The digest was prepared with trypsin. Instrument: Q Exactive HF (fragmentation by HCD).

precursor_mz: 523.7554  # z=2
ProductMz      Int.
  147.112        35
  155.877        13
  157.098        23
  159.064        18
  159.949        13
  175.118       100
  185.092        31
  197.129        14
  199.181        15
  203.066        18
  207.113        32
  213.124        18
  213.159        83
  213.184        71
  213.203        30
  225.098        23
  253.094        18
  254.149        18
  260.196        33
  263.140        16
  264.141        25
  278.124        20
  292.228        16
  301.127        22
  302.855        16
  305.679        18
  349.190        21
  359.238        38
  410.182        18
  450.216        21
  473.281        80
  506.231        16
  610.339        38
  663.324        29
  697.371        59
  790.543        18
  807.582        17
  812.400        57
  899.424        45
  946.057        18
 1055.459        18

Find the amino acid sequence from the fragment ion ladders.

Converting the precursor at m/z 523.7554 (2+) to neutral mass gives 1045.496 Da.

From a start of water plus a proton (19.018), the y ions read from the C-terminal end:
y1 175.118: +156.100 = R
y3 359.238: +184.120 = a gap that fits A + L/I (order open)
y4 473.281: +114.043 = N
y5 610.339: +137.058 = H
y6 697.371: +87.032 = S
y7 812.400: +115.029 = D
y8 899.424: +87.024 = S
Last y ion to MH+: 147.08 = F

Together the steps give FSDSHN{184.120}R, with each open stretch written as its mass.

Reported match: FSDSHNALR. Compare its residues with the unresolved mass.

Gap 184.120 -> AL (184.121)
The peptide's calculated mass is 1045.494 Da.

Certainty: 0.99
Ion assignments: [(175.118, "y1"), (203.066, "internal SD"), (207.113, "a2"), (225.098, "internal SH"), (349.190, "y6(2+)"), (359.238, "y3"), (450.216, "y8(2+)"), (473.281, "y4"), (610.339, "y5"), (697.371, "y6"), (812.400, "y7"), (899.424, "y8")]